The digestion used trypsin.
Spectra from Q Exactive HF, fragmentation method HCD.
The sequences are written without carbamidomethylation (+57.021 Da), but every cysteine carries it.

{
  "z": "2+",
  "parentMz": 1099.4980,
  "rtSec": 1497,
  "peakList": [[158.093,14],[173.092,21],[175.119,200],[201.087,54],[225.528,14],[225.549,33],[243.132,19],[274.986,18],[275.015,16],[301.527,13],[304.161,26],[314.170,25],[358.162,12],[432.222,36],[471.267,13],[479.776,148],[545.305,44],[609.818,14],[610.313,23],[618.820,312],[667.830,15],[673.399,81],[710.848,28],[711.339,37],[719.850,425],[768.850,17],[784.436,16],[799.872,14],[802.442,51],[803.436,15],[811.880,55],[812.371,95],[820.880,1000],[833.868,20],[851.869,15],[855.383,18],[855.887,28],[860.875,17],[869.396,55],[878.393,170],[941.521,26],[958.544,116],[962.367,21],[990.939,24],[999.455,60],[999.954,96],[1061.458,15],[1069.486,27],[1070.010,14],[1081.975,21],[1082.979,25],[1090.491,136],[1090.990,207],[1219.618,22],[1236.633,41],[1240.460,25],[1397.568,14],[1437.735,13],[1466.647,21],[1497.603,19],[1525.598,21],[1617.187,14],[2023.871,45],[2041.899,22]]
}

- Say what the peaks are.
  y1 (175.119), y2 (304.161), y3 (432.222), y4 (545.305), y5 (673.399), y6 (802.442), y7 (958.544), y9 (1236.633), y9^2 (618.820), y11^2 (719.850), y13^2 (820.880), y14^2 (878.393), y16^2 (999.455), b2 (201.087), b3 (314.170), b9 (962.367), b11 (1240.460), b13 (1525.598), b17 (2023.871), y1-NH3 (158.093), y6-H2O (784.436), y7-NH3 (941.521), y9-NH3 (1219.618), y9-H2O^2 (609.818), y9-NH3^2 (610.313), y11-H2O^2 (710.848), y11-NH3^2 (711.339), y12-NH3^2 (768.850), y13-H2O^2 (811.880), y13-NH3^2 (812.371), y14-H2O^2 (869.396), y16-NH3^2 (990.939), a2 (173.092), a13 (1497.603), prec-H2O^2 (1090.491), prec-NH3^2 (1090.990), int. EI (243.132), int. IEN(+0.98) (358.162), y16^2+i (999.954)

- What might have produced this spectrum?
  AEIEN(+0.98)SDSDYDREKLQER
Conf.: near certain, 99%